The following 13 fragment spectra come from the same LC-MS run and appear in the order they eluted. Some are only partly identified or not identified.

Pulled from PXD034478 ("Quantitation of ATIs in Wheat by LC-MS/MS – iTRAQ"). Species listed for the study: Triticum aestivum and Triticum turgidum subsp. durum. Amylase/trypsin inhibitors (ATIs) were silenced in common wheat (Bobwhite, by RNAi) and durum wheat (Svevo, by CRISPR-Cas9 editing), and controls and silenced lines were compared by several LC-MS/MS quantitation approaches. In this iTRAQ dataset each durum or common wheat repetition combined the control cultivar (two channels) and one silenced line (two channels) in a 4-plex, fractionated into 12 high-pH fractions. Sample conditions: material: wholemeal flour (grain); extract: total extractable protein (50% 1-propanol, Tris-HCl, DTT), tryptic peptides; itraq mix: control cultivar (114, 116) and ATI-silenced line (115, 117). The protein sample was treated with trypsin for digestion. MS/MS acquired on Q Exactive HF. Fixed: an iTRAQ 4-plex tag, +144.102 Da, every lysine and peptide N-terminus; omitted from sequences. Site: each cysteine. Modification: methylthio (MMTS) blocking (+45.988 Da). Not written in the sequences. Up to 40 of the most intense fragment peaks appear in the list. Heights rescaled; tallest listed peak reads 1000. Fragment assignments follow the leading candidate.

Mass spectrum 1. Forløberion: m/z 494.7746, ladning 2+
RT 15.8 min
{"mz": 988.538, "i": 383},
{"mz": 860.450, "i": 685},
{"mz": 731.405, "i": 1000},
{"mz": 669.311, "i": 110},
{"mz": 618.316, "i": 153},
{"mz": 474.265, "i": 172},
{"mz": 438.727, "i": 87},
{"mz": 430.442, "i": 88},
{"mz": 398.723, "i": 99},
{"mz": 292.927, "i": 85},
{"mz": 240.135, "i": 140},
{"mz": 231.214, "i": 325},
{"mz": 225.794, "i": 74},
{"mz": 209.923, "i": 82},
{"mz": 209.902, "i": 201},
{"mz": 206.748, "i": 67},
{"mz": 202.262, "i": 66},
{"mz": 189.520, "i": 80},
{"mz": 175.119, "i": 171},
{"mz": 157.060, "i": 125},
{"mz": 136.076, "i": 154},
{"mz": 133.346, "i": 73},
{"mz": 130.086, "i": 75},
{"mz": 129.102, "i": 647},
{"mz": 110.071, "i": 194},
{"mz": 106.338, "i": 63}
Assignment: no confident match

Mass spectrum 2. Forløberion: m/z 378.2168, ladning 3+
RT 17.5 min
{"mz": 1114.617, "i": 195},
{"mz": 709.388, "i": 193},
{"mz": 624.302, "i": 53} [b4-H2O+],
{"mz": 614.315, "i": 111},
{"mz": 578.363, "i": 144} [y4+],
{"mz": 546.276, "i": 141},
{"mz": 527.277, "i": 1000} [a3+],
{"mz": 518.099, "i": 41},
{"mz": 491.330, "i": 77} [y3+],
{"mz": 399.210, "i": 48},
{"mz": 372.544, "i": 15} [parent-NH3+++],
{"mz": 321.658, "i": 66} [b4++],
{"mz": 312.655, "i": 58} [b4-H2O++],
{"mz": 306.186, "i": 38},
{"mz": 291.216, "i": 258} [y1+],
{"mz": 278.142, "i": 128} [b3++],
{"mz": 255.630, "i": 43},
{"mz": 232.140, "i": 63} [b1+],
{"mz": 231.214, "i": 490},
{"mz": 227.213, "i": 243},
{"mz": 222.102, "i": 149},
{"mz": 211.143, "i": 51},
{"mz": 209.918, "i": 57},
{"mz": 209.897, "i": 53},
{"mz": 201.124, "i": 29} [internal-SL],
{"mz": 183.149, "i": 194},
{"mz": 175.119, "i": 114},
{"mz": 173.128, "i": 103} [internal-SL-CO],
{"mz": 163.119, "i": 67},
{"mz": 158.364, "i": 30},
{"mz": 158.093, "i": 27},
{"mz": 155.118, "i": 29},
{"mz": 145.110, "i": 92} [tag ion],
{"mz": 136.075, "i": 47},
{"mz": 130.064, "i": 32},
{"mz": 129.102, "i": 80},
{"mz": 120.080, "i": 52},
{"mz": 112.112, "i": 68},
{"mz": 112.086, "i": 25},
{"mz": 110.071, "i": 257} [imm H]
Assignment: SWHSLSK
Estimated probability: 45%

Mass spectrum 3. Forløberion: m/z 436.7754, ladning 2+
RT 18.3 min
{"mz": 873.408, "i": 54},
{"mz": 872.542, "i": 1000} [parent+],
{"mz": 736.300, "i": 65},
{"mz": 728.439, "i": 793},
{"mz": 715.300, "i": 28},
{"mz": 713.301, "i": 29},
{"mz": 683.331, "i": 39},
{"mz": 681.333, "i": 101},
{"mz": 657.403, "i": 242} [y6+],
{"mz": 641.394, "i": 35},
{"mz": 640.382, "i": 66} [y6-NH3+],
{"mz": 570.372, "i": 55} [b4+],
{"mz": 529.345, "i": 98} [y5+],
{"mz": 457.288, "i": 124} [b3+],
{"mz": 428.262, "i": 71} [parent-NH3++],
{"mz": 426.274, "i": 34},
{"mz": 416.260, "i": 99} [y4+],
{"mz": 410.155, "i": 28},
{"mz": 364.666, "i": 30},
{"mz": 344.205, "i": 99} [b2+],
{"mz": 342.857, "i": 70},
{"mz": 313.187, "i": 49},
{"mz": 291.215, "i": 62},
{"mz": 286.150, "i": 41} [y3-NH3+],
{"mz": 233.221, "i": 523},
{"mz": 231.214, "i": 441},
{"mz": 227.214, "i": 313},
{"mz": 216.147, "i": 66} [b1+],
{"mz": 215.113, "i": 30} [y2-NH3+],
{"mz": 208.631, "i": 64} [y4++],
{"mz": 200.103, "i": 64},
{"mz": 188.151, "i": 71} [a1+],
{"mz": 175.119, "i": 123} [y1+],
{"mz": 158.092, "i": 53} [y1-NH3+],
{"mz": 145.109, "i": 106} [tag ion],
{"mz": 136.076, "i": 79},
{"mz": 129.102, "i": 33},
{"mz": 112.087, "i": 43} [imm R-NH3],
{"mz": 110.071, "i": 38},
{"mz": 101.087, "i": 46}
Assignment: AQILAGR
Estimated probability: 75%

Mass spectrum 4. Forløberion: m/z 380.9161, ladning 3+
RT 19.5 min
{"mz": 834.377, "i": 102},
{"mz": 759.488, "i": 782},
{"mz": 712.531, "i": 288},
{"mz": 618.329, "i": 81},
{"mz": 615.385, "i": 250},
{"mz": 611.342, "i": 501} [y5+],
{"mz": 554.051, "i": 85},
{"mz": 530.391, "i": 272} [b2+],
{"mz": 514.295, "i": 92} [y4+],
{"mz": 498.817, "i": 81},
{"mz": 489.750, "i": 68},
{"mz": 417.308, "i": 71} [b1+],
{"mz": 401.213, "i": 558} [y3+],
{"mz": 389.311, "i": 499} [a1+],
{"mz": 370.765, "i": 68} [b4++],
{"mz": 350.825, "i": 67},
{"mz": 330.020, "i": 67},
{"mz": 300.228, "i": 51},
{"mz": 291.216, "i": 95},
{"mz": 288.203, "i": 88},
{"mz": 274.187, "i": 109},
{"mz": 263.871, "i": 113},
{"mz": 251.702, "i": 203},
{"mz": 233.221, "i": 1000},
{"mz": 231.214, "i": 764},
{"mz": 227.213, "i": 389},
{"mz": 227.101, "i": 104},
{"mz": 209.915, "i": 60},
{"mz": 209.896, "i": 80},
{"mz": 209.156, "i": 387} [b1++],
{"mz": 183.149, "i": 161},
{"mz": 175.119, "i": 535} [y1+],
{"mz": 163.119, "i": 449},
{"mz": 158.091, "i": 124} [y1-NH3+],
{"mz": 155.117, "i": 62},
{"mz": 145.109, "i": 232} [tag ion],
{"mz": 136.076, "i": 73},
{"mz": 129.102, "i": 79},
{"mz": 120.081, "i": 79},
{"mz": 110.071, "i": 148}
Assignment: KIPIPER
Estimated probability: 80%

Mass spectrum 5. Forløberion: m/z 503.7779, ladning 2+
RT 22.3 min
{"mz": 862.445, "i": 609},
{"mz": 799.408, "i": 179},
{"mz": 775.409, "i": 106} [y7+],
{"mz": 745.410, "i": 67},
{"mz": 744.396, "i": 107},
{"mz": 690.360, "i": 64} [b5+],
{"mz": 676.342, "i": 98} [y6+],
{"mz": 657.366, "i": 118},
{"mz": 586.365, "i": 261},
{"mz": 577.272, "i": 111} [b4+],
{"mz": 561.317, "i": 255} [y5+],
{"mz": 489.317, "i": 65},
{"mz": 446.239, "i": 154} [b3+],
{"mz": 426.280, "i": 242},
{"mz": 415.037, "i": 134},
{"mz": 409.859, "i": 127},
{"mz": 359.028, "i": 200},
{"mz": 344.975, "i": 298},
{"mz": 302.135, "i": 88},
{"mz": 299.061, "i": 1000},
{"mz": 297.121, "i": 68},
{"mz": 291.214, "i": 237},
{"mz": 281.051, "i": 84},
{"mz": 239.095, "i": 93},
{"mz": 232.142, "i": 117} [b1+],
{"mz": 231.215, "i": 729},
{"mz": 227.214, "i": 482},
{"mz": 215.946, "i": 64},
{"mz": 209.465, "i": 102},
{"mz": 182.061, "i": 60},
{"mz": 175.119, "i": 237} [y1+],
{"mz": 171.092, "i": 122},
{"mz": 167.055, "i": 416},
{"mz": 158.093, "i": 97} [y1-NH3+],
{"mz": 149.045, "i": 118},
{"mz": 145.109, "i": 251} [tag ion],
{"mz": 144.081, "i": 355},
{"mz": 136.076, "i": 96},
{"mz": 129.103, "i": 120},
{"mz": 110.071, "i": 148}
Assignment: SVDMIAAR
Estimated probability: 90%
Error: +1.3 ppm | Order not fixed by the main ion series: none

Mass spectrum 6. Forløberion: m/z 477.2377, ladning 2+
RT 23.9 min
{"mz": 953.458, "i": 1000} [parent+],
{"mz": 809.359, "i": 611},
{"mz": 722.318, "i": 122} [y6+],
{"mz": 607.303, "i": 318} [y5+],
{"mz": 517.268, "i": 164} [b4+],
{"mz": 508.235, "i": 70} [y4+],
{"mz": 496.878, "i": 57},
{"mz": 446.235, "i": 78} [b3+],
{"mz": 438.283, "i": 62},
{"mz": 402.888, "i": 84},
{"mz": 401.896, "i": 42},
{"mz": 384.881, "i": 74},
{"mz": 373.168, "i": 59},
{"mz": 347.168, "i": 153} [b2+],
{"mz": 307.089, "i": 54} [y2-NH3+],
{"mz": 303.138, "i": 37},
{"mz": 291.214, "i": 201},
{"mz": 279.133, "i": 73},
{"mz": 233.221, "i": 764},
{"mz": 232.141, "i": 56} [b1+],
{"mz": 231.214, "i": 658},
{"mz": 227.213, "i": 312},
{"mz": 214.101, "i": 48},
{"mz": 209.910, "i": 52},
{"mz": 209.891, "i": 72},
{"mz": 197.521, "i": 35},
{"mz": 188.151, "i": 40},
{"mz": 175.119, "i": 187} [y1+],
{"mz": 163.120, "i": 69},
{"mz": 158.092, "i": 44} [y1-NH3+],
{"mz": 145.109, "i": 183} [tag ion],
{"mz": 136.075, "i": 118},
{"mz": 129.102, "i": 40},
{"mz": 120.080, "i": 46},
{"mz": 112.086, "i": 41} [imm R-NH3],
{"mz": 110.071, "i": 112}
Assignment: SDVAICR
Estimated probability: 85%
Error: +1.7 ppm | Order not fixed by the main ion series: I5-C6

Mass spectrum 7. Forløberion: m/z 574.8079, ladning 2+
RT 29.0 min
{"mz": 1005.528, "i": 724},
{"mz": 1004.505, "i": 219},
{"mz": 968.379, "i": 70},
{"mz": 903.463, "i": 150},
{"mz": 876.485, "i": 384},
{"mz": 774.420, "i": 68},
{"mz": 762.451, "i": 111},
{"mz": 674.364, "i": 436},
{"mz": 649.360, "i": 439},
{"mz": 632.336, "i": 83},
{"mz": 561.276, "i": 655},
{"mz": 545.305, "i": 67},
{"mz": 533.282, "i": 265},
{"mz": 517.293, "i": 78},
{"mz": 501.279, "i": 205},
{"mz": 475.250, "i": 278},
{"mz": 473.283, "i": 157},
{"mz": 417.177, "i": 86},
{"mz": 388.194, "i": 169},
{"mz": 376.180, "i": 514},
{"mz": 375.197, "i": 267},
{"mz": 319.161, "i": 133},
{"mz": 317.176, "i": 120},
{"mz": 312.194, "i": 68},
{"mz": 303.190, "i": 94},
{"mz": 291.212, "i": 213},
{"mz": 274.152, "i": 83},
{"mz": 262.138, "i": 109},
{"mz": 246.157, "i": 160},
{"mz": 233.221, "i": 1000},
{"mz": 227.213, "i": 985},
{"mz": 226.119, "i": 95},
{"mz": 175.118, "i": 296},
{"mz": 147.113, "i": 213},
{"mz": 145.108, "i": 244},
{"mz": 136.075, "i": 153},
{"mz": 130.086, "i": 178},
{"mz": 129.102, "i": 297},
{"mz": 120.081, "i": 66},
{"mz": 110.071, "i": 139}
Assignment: no confident match

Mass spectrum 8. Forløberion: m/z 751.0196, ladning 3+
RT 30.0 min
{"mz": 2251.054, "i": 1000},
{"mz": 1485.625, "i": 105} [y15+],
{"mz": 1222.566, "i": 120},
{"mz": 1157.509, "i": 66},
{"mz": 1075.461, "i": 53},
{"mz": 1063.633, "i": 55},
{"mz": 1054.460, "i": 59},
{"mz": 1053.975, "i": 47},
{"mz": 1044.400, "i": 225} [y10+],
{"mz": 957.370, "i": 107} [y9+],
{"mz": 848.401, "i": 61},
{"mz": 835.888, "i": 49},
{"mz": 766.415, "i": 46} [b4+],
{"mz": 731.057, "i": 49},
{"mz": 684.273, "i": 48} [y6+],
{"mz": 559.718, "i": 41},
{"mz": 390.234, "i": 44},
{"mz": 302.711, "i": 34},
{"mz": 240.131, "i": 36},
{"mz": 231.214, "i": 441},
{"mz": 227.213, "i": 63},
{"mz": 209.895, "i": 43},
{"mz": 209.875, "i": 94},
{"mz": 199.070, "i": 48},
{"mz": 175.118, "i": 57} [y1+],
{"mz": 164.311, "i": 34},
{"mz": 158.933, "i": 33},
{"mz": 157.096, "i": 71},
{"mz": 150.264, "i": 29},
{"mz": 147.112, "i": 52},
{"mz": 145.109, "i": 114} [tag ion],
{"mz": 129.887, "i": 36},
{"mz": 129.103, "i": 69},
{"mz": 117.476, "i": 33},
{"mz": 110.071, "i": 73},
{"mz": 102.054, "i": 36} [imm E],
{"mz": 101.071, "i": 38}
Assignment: CVTKPGSSLSGSESSCVSR
Estimated probability: 90%
Error: +0.6 ppm | From protein: Mitochondrial import inner membrane translocase subunit (TRITD_6Av1G166130, A0A9R0Y4Y2) | Order not fixed by the main ion series: C1-K4, P5-L9, G11-E13, S14-S18

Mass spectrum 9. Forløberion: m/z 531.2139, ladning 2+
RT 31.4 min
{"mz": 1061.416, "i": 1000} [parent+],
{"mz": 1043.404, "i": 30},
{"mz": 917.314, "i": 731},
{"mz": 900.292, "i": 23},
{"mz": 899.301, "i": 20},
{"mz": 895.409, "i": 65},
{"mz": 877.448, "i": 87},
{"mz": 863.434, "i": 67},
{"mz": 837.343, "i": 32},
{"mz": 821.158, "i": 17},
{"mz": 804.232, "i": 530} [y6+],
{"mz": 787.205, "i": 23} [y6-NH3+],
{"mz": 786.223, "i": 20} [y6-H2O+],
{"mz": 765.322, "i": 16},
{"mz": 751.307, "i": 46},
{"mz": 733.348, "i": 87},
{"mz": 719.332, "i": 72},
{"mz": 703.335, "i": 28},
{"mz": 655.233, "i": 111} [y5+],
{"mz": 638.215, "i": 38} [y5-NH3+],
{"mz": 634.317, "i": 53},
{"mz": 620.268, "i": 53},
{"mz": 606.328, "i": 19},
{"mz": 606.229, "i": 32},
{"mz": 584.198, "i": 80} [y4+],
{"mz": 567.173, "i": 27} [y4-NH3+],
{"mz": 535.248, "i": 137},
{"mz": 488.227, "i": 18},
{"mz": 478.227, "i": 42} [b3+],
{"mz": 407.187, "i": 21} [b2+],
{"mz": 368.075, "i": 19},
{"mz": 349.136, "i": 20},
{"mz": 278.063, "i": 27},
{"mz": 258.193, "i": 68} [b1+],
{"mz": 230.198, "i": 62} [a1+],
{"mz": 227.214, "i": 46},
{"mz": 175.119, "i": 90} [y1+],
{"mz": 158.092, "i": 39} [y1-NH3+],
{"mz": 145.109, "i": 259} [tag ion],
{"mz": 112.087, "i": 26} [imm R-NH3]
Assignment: LCACMER
Estimated probability: 65%

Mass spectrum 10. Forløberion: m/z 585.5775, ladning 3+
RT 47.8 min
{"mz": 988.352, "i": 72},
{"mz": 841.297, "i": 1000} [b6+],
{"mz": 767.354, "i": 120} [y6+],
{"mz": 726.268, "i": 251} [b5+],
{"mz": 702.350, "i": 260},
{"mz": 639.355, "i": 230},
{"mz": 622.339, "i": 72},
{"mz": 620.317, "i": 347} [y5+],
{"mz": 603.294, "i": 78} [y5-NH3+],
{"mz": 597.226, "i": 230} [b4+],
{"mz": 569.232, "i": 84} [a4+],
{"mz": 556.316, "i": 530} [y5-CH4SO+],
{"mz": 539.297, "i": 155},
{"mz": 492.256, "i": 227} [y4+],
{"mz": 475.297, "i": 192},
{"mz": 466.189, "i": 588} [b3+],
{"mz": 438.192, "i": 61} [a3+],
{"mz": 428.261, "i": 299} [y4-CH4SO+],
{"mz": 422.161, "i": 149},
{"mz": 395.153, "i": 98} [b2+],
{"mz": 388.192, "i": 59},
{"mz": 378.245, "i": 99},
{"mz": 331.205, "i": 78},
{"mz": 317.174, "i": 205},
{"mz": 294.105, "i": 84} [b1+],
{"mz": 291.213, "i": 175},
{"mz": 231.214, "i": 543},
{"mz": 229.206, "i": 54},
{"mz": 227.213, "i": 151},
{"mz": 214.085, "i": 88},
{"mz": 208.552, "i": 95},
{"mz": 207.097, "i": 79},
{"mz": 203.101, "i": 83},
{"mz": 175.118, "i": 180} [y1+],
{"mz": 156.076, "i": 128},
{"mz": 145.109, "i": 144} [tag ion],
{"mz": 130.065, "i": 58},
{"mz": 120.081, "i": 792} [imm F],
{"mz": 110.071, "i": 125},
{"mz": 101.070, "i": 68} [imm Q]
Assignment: CTAMEDFM[Oxidation]QGM[Oxidation]LR
Estimated probability: 99%
Error: +1.1 ppm | From protein: Bifunctional inhibitor/plant lipid transfer protein/seed storage helical domain-containing protein (A0A1D5UB33) | Order not fixed by the main ion series: G10-L12

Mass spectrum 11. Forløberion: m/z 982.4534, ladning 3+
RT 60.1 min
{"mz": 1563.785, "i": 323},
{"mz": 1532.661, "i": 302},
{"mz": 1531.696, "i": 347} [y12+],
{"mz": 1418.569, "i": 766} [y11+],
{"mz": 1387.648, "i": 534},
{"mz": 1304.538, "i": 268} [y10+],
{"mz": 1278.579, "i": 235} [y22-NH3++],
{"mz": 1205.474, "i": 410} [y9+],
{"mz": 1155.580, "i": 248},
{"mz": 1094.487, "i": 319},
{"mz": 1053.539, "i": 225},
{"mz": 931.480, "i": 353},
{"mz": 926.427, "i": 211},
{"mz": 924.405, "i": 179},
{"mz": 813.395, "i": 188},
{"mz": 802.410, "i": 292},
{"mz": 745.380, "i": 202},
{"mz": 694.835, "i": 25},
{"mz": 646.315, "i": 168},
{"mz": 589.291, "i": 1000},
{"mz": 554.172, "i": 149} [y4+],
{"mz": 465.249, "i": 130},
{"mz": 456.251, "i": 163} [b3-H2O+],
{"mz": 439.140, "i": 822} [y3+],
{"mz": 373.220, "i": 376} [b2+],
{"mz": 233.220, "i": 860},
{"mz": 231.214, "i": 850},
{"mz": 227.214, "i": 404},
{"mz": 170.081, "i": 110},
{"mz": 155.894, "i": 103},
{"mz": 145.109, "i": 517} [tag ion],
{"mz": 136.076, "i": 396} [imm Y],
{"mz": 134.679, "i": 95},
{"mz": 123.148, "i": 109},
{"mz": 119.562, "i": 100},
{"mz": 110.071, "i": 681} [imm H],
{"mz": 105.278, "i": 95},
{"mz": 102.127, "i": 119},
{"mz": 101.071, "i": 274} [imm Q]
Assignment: IDTNGVGYQQGHLNVNYQFVDCRD
Estimated probability: 90%
Error: +1.0 ppm | Order not fixed by the main ion series: I1-D2, T3-H12, N16-V20, C22-D24

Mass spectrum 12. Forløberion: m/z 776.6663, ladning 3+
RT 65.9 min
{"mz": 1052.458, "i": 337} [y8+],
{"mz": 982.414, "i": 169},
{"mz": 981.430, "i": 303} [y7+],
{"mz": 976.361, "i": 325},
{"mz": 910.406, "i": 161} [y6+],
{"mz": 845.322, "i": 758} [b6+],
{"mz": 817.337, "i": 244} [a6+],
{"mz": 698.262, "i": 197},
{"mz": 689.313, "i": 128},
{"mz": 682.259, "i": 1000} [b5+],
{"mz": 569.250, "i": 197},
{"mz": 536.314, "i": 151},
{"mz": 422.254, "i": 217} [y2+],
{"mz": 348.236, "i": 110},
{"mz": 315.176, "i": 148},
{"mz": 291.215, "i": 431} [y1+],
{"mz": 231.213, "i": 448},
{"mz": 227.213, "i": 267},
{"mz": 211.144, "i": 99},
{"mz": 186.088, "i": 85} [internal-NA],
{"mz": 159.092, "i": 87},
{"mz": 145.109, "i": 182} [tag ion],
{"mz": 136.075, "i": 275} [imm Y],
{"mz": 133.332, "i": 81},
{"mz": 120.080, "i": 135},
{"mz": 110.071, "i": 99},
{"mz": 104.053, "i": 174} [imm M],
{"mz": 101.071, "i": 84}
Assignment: SSVCDYM[Oxidation]VNAAADDEEMK
Estimated probability: 90%
Error: +4.3 ppm | Order not fixed by the main ion series: S1-D5, M7-A10, D13-E16

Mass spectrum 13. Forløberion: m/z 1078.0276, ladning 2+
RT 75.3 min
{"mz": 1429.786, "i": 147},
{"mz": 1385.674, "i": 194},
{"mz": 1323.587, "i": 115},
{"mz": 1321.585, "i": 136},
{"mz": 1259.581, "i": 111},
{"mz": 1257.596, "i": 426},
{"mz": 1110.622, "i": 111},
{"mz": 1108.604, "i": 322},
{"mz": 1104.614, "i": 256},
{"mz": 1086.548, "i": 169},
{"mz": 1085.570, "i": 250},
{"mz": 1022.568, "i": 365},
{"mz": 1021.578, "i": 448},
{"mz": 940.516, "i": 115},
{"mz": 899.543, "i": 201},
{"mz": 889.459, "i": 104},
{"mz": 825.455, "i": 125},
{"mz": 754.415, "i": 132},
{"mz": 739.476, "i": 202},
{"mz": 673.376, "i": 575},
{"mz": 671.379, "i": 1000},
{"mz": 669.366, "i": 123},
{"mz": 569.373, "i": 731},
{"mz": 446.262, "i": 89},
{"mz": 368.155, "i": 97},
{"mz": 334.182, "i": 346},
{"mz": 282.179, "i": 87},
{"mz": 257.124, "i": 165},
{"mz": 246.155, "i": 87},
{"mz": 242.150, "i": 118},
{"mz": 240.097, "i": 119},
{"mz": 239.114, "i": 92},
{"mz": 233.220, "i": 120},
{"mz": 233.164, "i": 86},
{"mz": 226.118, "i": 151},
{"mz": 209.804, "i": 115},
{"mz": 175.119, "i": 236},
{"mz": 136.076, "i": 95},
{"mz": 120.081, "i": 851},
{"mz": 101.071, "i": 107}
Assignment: unknown